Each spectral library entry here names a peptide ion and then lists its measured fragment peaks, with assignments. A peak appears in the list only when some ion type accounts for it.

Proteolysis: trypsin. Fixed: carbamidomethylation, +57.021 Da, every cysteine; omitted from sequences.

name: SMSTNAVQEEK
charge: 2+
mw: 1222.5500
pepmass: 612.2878
peaks:
- [1005.482, 100, "y9"]
- [988.465, 9, "y9-NH3"]
- [918.456, 55, "y8"]
- [817.411, 52, "y7"]
- [703.370, 18, "y6"]
- [632.322, 34, "y5"]
- [603.279, 9, "precursor-H2O++"]
- [592.250, 7, "b6"]
- [533.254, 18, "y4"]
How sure: 99%

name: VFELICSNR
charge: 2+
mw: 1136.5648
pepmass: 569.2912
peaks:
- [1038.505, 16, "y8"]
- [891.435, 100, "y7"]
- [762.393, 48, "b6"]
- [745.361, 3, "y6-NH3"]
- [744.375, 4, "b6-H2O"]
- [649.312, 31, "y5"]
- [632.277, 3, "y5-NH3"]
- [631.302, 5, "y5-H2O"]
- [536.221, 32, "y4"]
- [519.201, 5, "y4-NH3"]
- [376.190, 8, "b3"]
How sure: 99%

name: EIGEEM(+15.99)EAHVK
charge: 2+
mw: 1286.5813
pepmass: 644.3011
peaks:
- [1045.461, 100, "y9"]
- [1042.407, 8, "b9"]
- [1027.455, 5, "y9-H2O"]
- [988.441, 27, "y8"]
- [981.458, 23, "y9-CH4SO"]
- [924.441, 8, "y8-CH4SO"]
- [859.398, 78, "y7"]
- [834.306, 5, "b7"]
- [795.395, 26, "y7-CH4SO"]
- [730.363, 18, "y6"]
- [712.344, 8, "y6-H2O"]
- [687.273, 5, "b6-H2O"]
- [666.353, 14, "y6-CH4SO"]
- [635.292, 24, "precursor-H2O++"]
- [583.319, 15, "y5"]
- [579.784, 14, "y10++"]
- [540.235, 11, "b5-H2O"]
- [523.738, 11, "y9++ 13C"]
- [523.235, 9, "y9++"]
- [463.153, 6, "internal GEEM(+15.99)"]
- [454.283, 18, "y4"]
- [383.242, 21, "y3"]
How sure: 99%